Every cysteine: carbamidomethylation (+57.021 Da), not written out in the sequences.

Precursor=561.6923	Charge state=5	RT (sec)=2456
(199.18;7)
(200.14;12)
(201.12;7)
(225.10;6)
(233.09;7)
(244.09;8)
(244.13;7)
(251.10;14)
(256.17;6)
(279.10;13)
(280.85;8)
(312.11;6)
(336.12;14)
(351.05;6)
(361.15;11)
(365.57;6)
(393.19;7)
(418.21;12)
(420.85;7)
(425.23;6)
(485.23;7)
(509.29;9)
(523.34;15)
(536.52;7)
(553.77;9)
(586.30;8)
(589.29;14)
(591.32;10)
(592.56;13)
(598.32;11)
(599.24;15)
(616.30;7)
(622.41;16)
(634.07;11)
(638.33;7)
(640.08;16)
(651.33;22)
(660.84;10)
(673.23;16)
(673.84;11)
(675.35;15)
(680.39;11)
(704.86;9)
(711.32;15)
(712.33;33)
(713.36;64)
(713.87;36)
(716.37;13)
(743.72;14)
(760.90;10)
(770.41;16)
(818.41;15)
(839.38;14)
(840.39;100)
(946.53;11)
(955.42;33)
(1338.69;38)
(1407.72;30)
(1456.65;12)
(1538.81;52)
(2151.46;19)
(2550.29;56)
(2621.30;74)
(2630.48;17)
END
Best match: LAAPSHWM[+15.9949]LDKLSGTYAPRPSAGPHK (probable, 90%)
Monoisotopic mass: 2803.4228 Da | Explained intensity: 24% | Bonds covered: 7 of 25 | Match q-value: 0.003 | Precursor neutral mass: 2803.425 Da | Order not fixed by the main ion series: L1-A3, P4-K11, G14-A17, R19-S21, A22-K26
Ion assignments: b3 256.17, internal-APSH 393.19, y8 2+ 425.23, y5 509.29, y13-H2O 2+ 660.84, y7-H2O 675.35, y14-NH3 2+ 704.86, y14 2+ 713.36, y15-H2O 2+ 760.90, y9 946.53, y13 1338.69, y14-H2O 1407.72, y15 1538.81

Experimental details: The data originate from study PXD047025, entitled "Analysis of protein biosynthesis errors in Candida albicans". Material from Candida albicans was analysed. Enzymatic digestion was performed using trypsin. Recorded on Q Exactive.